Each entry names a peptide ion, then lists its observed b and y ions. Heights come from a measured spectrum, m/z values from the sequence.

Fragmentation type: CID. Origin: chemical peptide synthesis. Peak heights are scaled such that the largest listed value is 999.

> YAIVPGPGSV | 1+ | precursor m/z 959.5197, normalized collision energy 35
Peak: 359.193 / 60 "y4"
Peak: 416.214 / 20 "y5"
Peak: 447.260 / 50 "b4"
Peak: 513.267 / 999 "y6"
Peak: 544.313 / 30 "b5"
Peak: 601.334 / 20 "b6"
Peak: 612.335 / 150 "y7"
Peak: 698.387 / 20 "b7"
Peak: 725.419 / 30 "y8"
Peak: 755.409 / 40 "b8"
Peak: 796.456 / 10 "y9"
Peak: 842.441 / 400 "b9"

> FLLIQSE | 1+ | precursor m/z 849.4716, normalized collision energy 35
Peak: 261.160 / 180 "b2"
Peak: 363.151 / 360 "y3"
Peak: 374.244 / 599 "b3"
Peak: 476.235 / 260 "y4"
Peak: 487.328 / 519 "b4"
Peak: 589.319 / 280 "y5"
Peak: 615.386 / 999 "b5"
Peak: 702.403 / 639 "y6"

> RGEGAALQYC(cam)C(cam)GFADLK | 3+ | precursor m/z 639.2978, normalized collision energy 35
Peak: 260.197 / 160 "y2"
Peak: 271.638 / 20 "b6^2"
Peak: 328.180 / 260 "b7^2"
Peak: 343.172 / 20 "b3"
Peak: 375.224 / 280 "y3"
Peak: 392.209 / 170 "b8^2"
Peak: 400.194 / 10 "b4"
Peak: 405.694 / 90 "y7^2"
Peak: 446.261 / 260 "y4"
Peak: 471.231 / 90 "b5"
Peak: 473.741 / 539 "b9^2"
Peak: 485.710 / 290 "y8^2"
Peak: 542.268 / 559 "b6"
Peak: 553.756 / 440 "b10^2"
Peak: 567.241 / 839 "y9^2"
Peak: 593.329 / 120 "y5"
Peak: 631.271 / 230 "y10^2"
Peak: 633.771 / 50 "b11^2"
Peak: 650.351 / 380 "y6"
Peak: 655.352 / 350 "b7"
Peak: 662.282 / 110 "b12^2"
Peak: 687.813 / 200 "y11^2"
Peak: 723.331 / 70 "y12^2"
Peak: 735.816 / 490 "b13^2"
Peak: 758.850 / 40 "y13^2"
Peak: 771.335 / 759 "b14^2"
Peak: 783.411 / 659 "b8"
Peak: 787.361 / 20 "y14^2"
Peak: 810.381 / 490 "y7"
Peak: 828.848 / 999 "b15^2"
Peak: 851.882 / 260 "y15^2"
Peak: 880.393 / 20 "y16^2"
Peak: 885.390 / 859 "b16^2"
Peak: 946.474 / 150 "b9"
Peak: 970.412 / 509 "y8"
Peak: 1106.505 / 60 "b10"
Peak: 1133.475 / 549 "y9"
Peak: 1261.534 / 50 "y10"

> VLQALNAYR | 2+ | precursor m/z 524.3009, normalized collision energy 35
Peak: 175.119 / 100 "y1"
Peak: 213.160 / 260 "b2"
Peak: 318.677 / 10 "y5^2"
Peak: 338.182 / 290 "y2"
Peak: 341.218 / 380 "b3"
Peak: 409.219 / 779 "y3"
Peak: 412.255 / 270 "b4"
Peak: 418.225 / 999 "y7^2"
Peak: 474.767 / 130 "y8^2"
Peak: 636.346 / 450 "y5"
Peak: 639.382 / 80 "b6"
Peak: 707.383 / 849 "y6"
Peak: 710.420 / 140 "b7"
Peak: 835.442 / 849 "y7"
Peak: 873.483 / 80 "b8"
Peak: 948.526 / 20 "y8"

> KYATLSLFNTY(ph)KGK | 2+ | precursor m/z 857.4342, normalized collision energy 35
Peak: 292.166 / 140 "b2"
Peak: 332.229 / 50 "y3"
Peak: 363.203 / 80 "b3"
Peak: 462.763 / 10 "b8^2"
Peak: 464.250 / 50 "b4"
Peak: 469.213 / 20 "y7^2"
Peak: 519.785 / 40 "b9^2"
Peak: 525.755 / 30 "y8^2"
Peak: 569.271 / 70 "y9^2"
Peak: 570.308 / 50 "b10^2"
Peak: 575.259 / 80 "y4"
Peak: 577.334 / 220 "b5"
Peak: 625.813 / 50 "y10^2"
Peak: 664.366 / 100 "b6"
Peak: 676.307 / 150 "y5"
Peak: 691.823 / 60 "b11^2"
Peak: 711.855 / 230 "y12^2"
Peak: 755.871 / 80 "b12^2"
Peak: 777.451 / 250 "b7"
Peak: 784.381 / 450 "b13^2"
Peak: 790.349 / 250 "y6"
Peak: 793.387 / 999 "y13^2"
Peak: 924.519 / 150 "b8"
Peak: 937.418 / 280 "y7"
Peak: 1038.562 / 120 "b9"
Peak: 1050.502 / 190 "y8"
Peak: 1137.534 / 500 "y9"
Peak: 1139.609 / 190 "b10"
Peak: 1250.618 / 140 "y10"
Peak: 1351.666 / 180 "y11"
Peak: 1382.639 / 100 "b11"
Peak: 1422.703 / 70 "y12"
Peak: 1510.734 / 70 "b12"
Peak: 1585.766 / 40 "y13"